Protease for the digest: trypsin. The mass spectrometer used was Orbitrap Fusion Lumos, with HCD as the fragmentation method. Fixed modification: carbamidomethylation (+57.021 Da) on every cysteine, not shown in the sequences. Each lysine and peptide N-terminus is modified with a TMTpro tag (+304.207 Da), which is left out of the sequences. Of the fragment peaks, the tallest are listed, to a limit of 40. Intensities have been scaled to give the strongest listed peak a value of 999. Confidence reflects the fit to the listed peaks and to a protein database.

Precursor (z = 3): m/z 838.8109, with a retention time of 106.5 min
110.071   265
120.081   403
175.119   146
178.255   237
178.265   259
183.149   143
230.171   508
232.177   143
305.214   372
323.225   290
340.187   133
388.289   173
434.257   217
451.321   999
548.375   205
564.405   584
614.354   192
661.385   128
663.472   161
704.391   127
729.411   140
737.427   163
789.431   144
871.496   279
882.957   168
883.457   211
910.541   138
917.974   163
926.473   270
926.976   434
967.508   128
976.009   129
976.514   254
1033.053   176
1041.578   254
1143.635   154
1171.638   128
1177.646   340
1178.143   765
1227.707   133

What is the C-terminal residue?
Lysine (K).

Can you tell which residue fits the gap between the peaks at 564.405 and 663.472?
The gap is 99.067, which matches valine (V), residue mass 99.068.

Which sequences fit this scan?
ELNARPLEVFMCSVLK (0.99)

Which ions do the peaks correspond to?
y(1) 451.321, y(2) 564.405, y(3) 663.472, y(5) 910.541, y(6) 1041.578, b(1) 434.257, b(3) 661.385, b(8) 1227.707, b(8)^2 614.354, b(10)^2 737.427, b(12)^2 882.957, b(13)^2 926.473, b(14)^2 976.009, b(5)-NH3 871.496, b(13)-NH3^2 917.974, b(14)-NH3^2 967.508, internal PLE 340.187, Imm-F 120.081, intact tag 305.214, b(12)^2 M+1 883.457, b(13)^2 M+1 926.976, b(14)^2 M+1 976.514

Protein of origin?
Small COPII coat GTPase SAR1B (Sar1b, Q9CQC9), residues 167 to 182.

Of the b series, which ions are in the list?
b1, b3, b8, b10, b12, b13 and b14.